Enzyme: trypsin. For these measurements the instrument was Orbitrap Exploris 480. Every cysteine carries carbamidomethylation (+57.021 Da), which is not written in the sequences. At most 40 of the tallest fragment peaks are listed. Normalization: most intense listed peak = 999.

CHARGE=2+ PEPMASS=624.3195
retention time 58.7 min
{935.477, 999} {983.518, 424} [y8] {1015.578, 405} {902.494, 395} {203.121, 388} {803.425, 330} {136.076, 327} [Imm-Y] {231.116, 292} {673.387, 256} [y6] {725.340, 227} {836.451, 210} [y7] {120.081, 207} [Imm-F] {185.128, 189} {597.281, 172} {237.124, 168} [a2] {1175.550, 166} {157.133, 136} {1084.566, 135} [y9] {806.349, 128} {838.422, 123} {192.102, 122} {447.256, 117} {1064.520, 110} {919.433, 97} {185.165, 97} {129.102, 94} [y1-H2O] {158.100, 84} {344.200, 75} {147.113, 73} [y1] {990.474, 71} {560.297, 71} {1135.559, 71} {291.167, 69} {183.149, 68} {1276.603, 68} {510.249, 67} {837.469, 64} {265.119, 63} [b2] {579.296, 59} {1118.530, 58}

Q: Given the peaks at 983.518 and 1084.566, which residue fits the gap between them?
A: Gap of 101.048 observed, consistent with residue mass 101.048 for threonine (T).

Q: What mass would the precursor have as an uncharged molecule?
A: 1246.624 Da = 2 × (m/z − 1.00728).

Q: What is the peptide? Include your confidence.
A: YTFYLQEGVK 99%

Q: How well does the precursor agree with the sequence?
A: Calculated m/z 624.3190 implies an error of +0.8 ppm.

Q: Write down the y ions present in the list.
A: y1, y6, y7, y8 and y9.

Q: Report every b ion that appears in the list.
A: b2.

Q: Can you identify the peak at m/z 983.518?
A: The peak at m/z 983.518 is y8: the last 8 residues (FYLQEGVK), charge 1+.